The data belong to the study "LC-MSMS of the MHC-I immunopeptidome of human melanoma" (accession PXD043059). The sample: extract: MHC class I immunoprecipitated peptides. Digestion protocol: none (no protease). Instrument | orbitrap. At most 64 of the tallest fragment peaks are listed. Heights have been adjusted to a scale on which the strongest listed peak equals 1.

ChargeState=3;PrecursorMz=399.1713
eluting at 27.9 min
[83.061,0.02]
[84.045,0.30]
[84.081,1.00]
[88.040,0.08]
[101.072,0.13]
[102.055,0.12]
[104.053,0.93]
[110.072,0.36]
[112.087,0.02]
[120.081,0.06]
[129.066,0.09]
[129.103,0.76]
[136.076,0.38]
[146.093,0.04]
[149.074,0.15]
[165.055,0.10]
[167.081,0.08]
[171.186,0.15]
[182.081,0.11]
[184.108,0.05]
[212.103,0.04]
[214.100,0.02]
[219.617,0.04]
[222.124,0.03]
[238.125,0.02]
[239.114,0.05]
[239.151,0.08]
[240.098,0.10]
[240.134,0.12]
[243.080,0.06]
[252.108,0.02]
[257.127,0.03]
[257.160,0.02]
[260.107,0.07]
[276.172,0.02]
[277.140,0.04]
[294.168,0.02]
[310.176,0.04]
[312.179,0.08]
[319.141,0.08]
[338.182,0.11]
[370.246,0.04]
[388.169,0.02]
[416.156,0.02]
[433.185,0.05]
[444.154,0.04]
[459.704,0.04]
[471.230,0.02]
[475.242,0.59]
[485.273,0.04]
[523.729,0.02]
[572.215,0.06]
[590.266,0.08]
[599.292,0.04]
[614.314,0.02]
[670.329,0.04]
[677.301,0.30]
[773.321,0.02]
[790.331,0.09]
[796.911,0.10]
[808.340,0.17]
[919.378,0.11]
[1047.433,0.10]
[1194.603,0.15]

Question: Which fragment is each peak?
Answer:
182.081 → y1
338.182 → y2
475.242 → y3
238.125 → y3(2+)
590.266 → y4
677.301 → y5
808.340 → y6
260.107 → b2
388.169 → b3
790.331 → y6-H2O
919.378 → y7-NH3
1047.433 → y8-NH3
523.729 → y8-H2O(2+)
243.080 → b2-NH3
257.127 → internal QQ
294.168 → internal HR
84.045 → Imm-Q-NH3
88.040 → Imm-D
101.072 → Imm-Q
104.053 → Imm-M
110.072 → Imm-H
112.087 → Imm-R-NH3
136.076 → Imm-Y

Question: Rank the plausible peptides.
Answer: MQQMSDHRY
Reliability: 99%
Other contenders: nothing close